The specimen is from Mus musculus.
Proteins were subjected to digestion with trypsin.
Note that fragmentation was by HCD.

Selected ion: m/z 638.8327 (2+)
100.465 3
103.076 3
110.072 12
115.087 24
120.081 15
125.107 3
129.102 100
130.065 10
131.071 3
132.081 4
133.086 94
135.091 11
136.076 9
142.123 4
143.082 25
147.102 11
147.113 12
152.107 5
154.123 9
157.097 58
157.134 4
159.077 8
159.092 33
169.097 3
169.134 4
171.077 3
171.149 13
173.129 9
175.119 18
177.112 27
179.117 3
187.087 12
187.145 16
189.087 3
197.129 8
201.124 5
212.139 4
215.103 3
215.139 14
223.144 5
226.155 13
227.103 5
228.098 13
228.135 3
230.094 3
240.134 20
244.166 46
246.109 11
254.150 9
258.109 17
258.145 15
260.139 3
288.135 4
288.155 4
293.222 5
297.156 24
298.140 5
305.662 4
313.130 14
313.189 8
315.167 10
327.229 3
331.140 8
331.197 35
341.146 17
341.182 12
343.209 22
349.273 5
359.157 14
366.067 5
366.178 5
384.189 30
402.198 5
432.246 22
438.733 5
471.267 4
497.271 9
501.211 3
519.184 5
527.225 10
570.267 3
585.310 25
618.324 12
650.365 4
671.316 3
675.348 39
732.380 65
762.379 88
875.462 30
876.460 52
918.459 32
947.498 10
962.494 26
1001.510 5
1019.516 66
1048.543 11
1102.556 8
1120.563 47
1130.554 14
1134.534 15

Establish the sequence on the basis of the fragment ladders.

Precursor m/z 638.8327 at 2+ works out to 1275.651 Da neutral mass.

y series, read from the C-terminus, starting from water plus a proton (19.018):
y1 147.113: +128.095 = K
y2 244.166: +97.053 = P
y3 331.197: +87.031 = S
y4 432.246: +101.049 = T
y5 618.324: +186.078 = W
y6 675.348: +57.024 = G
y7 762.379: +87.031 = S
y8 875.462: +113.083 = L/I
y9 962.494: +87.032 = S
y10 1019.516: +57.022 = G
y11 1120.563: +101.047 = T
Taking the last y ion from MH+ leaves 156.10 = possibly R, or G + V (order not shown)

Series: b; read from: N-terminus; start: a proton (1.007):
b 157.097: +156.090 = possibly R, or G + V (order not shown)
b 258.145: +101.048 = T
b 315.167: +57.022 = G
b 402.198: +87.031 = S
b 1130.554: +728.356 = residues not identified by this step
The gap from the last b ion to the whole peptide (MH+, less water) is 128.09, which corresponds to K

What the steps support is [156.090 Da]TGSLSGWTSPK; they leave the rest open. L is written for L/I.

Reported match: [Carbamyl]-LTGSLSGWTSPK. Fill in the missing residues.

[Carbamyl]-L weighs 156.090, for the gap of 156.090.
Peptide mass: 1275.646 Da (calculated).

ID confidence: strong
Peak assignments:
129.102: a1
147.113: y1
157.097: b1
159.077: TG internal
159.092: imm W
171.077: TS-H2O internal
173.129: SL-CO internal
189.087: TS internal
201.124: SL internal
226.155: y2-H2O
228.098: TGS-H2O internal
240.134: b2-H2O
244.166: y2
246.109: TGS internal
258.145: b2
260.139: WT-CO internal
288.135: WT internal
288.155: SLS internal
297.156: b3-H2O
313.130: SGW-H2O internal
313.189: y3-H2O
315.167: b3
331.140: SGW internal
331.197: y3
384.189: b4-H2O
402.198: b4
432.246: y4
497.271: b5-H2O
618.324: y5
675.348: y6
762.379: y7
875.462: y8
962.494: y9
1001.510: y10-H2O
1019.516: y10
1102.556: y11-H2O
1120.563: y11
1130.554: b11